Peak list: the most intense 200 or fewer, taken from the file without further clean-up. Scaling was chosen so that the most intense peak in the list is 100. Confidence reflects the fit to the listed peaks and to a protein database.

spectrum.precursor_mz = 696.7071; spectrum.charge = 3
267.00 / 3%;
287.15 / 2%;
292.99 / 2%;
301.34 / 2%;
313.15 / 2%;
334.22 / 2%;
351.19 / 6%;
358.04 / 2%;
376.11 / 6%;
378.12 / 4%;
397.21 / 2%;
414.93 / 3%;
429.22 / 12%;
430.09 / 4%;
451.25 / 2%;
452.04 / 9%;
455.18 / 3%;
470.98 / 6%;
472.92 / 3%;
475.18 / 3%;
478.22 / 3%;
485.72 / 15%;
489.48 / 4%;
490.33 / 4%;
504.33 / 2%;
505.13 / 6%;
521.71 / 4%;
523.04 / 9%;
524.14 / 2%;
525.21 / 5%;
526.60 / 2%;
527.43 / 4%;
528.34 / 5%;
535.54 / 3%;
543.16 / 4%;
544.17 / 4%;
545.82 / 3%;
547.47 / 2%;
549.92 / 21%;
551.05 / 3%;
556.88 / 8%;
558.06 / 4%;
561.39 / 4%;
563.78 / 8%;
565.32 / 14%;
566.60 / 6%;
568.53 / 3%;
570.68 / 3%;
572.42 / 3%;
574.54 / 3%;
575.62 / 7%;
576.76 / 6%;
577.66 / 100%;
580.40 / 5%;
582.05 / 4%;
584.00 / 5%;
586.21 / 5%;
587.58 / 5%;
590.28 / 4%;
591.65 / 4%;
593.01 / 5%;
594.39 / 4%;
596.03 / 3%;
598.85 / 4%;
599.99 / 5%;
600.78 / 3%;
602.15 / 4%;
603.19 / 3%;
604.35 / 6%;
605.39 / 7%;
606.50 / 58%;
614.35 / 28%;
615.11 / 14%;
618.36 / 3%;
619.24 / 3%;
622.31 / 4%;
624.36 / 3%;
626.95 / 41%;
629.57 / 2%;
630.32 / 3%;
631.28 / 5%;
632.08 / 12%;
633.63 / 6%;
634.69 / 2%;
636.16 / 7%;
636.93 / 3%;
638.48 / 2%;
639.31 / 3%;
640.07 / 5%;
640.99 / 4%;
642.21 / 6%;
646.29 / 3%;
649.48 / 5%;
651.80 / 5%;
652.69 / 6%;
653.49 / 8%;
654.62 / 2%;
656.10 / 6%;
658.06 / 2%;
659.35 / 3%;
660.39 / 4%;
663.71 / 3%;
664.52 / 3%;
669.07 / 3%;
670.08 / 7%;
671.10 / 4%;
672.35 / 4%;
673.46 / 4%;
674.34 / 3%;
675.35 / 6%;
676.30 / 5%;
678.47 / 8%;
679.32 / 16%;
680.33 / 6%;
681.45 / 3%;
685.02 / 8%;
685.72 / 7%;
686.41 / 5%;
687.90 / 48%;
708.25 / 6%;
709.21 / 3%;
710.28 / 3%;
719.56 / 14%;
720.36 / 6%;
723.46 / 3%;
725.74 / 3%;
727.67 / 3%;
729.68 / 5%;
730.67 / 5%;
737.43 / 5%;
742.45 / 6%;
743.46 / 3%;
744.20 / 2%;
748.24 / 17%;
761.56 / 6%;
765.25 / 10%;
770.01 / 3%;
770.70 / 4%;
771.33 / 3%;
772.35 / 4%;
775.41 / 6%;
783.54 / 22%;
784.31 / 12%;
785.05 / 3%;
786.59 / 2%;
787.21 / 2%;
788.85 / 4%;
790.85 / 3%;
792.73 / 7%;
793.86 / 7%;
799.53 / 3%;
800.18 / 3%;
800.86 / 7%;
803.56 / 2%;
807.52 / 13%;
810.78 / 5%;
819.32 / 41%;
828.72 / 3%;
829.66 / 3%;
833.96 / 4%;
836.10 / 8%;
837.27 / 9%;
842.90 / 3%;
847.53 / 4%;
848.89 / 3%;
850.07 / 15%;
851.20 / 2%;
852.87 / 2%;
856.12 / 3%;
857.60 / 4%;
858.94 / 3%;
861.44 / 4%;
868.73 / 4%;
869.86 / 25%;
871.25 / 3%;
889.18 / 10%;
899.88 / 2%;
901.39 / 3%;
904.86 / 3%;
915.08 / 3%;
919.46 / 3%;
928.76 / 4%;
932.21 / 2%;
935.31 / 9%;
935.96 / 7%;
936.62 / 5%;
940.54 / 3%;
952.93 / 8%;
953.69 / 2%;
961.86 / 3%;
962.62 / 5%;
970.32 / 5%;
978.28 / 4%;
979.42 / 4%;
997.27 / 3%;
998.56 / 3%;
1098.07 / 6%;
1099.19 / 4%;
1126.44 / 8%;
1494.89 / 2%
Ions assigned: 452.04 (y4); 523.04 (y5); 708.25 (y8); 935.31 (y10); 358.04 (b2); 429.22 (b3); 577.66 (b10(2+)); 626.95 (b11(2+)); 719.56 (b13(2+)); 748.24 (b14(2+)); 783.54 (b15(2+)); 819.32 (b16(2+)); 869.86 (b17(2+)); 889.18 (b18-18(2+)); 430.09 (b3 13C); 524.14 (y5 13C); 709.21 (y8 13C)
Assignment: (tmt)-AGAPPGLFNVVQGGAATGQF
Confidence in the match: 99%
Next best: none close
Molecular formula: C92[13C]4H147N24[15N]O27
Monoisotopic mass: 2087.1003 Da
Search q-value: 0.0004
Protein's organism: Mus musculus
Measured neutral mass: 2087.099 Da
Order not shown by the fragments: A1-G2, P4-V10, G18-F20

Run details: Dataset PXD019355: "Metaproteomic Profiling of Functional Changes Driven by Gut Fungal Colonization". Biological source: Mus musculus. Proteins were cut into peptides with trypsin. Fragmentation: CID; instrument: Orbitrap Fusion Lumos. The fragment scans are low resolution (about ±0.5 m/z).